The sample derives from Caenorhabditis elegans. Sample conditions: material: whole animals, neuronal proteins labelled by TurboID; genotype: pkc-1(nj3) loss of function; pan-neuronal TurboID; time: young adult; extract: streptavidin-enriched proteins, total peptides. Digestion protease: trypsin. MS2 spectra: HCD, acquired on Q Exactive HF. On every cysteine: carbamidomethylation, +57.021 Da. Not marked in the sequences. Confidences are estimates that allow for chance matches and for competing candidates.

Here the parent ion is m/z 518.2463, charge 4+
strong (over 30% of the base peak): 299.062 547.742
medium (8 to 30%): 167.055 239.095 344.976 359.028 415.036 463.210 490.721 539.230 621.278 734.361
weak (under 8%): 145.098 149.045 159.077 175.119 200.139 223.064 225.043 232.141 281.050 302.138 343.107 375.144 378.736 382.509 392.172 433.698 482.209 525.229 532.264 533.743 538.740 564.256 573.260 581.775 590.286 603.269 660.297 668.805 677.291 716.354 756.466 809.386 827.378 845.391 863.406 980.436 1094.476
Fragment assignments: 175.119 -> y1 +R | 232.141 -> y2 +G | 392.172 -> y3 +C | 463.210 -> y4 +A | 564.256 -> y5 +T | 621.278 -> y6 +G | 734.361 -> y7 +L | 863.406 -> y8 +E | 159.077 -> b2 +TG | 532.264 -> b5 +VHH | 433.698 -> b8 2+ +YNG | 980.436 -> b9 +N | 490.721 -> b9 2+ | 1094.476 -> b10 +N | 547.742 -> b10 2+ | 668.805 -> b12 2+ +IE | 375.144 -> y3-NH3 | 603.269 -> y6-H2O | 302.138 -> y6-H2O 2+ | 716.354 -> y7-H2O | 845.391 -> y8-H2O | 482.209 -> b9-NH3 2+ | 538.740 -> b10-H2O 2+ | 539.230 -> b10-NH3 2+ | 660.297 -> b12-NH3 2+
Likeliest peptide: TGVHHYNGNNIELGTACGR (prob. 99%)
Formula: C85H132N30O29S
Monoisotopic mass: 2068.9497 Da
Mass error: +3.1 ppm
Backbone bonds with an ion: 13 of 18
Protein match: Large ribosomal subunit protein eL30 (rpl-30, Q9XWS4)
Protein positions: 71-89
Precursor neutral mass: 2068.956 Da
Residues the ladder does not order: T1-G2, V3-H5, Y6-G8